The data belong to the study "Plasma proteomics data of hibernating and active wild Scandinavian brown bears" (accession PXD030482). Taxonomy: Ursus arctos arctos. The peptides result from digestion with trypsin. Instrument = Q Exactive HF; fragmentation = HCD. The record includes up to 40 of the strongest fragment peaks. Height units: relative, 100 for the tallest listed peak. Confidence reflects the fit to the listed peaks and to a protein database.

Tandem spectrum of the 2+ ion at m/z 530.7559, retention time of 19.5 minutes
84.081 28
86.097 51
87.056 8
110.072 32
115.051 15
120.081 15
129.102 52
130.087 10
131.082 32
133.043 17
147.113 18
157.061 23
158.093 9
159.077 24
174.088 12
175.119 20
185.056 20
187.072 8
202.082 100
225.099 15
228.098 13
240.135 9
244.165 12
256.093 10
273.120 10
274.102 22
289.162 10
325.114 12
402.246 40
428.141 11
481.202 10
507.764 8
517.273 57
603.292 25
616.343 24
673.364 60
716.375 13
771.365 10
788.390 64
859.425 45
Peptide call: SADAIMNNPK, near certain, 99%
Mods: none
Matched intensity: 31%
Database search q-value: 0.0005
Observed mass: 1059.497 Da
Cleavage: one end was not made by the enzyme
Interpreted peaks: 84.081: imm(K-NH3); 86.097: imm(L/I); 87.056: imm(N); 129.102: y1-H2O; 130.087: y1-NH3; 131.082: a2; 147.113: y1; 159.077: b2; 244.165: y2; 256.093: b3-H2O; 274.102: b3; 603.292: y5; 716.375: y6